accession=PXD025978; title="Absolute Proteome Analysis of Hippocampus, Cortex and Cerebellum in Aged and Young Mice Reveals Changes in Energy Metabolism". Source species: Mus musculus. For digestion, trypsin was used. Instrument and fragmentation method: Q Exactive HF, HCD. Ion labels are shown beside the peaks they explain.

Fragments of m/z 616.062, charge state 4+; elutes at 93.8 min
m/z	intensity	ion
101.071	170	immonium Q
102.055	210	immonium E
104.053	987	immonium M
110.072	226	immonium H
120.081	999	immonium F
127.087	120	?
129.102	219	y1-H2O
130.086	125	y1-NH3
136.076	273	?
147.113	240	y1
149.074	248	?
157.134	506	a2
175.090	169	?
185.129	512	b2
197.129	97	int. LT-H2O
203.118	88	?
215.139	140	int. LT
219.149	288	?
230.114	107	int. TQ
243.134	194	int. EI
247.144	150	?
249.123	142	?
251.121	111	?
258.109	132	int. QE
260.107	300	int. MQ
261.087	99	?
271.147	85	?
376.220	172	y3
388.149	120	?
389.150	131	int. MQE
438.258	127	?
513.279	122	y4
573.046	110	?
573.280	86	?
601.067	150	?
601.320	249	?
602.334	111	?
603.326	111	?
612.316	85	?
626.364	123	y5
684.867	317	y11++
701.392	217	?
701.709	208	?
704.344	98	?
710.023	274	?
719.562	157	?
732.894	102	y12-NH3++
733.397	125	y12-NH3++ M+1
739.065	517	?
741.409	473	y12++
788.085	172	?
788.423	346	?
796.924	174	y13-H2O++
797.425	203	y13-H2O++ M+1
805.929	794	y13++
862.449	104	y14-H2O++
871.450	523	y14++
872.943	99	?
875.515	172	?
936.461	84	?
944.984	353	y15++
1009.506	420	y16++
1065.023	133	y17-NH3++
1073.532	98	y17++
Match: LAMQEFMEINERLTELHTQK (prob. 99%)
Modified residues: none | Backbone bonds with an ion: 12 of 19 | Species: Mus musculus | Observed mass: 2460.219 Da